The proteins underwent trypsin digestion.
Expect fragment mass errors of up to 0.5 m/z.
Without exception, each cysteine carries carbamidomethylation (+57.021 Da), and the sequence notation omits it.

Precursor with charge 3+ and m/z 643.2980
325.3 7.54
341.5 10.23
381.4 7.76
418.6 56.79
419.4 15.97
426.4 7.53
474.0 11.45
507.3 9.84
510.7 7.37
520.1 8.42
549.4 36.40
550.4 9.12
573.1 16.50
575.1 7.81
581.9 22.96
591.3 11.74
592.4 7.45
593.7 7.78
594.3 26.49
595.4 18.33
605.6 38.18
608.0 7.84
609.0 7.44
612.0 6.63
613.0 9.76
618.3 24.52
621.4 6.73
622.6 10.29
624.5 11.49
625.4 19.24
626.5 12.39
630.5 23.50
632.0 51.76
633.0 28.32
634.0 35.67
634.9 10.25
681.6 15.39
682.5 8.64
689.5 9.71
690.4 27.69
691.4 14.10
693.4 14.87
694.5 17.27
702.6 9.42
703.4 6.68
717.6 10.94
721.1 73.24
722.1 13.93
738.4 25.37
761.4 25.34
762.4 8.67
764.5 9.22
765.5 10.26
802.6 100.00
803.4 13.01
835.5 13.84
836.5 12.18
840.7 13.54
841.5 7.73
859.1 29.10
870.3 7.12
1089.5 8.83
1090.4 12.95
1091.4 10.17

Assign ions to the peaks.
549.4 -> y_4, 761.4 -> y_6, 381.4 -> y_6 2+, 474.0 -> y_8 2+, 581.9 -> y_10 2+, 721.1 -> y_12 2+, 802.6 -> y_13 2+, 859.1 -> y_14 2+, 605.6 -> y_15 3+, 325.3 -> b_3, 520.1 -> b_9 2+, 690.4 -> b_12 2+, 550.4 -> y_4 13C, 762.4 -> y_6 13C

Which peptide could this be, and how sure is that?
NPLYYDSEGKPDPNYR (99%)

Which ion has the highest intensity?
What appears at m/z 802.6 is y_13 2+, namely the last 13 residues (YYDSEGKPDPNYR), charge 2+.

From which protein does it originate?
U2A'/phosphoprotein 32 family A C-terminal domain-containing protein (A0A8W8K948), residues 299 to 314; it is shared, with other genes numbering 5.

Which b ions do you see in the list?
b3, b9 and b12.

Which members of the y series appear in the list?
y4, y6, y8, y10, y12, y13, y14 and y15.